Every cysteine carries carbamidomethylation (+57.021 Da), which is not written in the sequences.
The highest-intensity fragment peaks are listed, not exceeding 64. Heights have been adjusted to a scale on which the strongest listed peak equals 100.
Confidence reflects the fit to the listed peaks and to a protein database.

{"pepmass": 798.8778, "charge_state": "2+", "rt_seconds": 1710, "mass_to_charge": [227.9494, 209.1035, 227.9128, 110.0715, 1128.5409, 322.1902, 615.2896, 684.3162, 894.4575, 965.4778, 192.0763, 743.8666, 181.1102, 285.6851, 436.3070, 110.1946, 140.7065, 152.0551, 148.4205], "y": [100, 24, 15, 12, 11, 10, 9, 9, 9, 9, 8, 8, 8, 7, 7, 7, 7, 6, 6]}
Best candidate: AHLM[+15.9949]SQPLAYHTPD, 75% / anything else, 25%
Peak annotations:
m/z 110.0715: immonium H
m/z 181.1102: a2
m/z 209.1035: b2
m/z 322.1902: b3
m/z 684.3162: b6
m/z 894.4575: b8
m/z 965.4778: b9
m/z 1128.5409: b10

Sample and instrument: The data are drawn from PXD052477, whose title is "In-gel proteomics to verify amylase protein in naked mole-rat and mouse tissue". Organisms in this study: Mus musculus and Heterocephalus glaber. Recorded for this sample: extract: in-gel tryptic digest. The digest was prepared with trypsin. How were the spectra acquired? On Orbitrap Exploris 480, using HCD.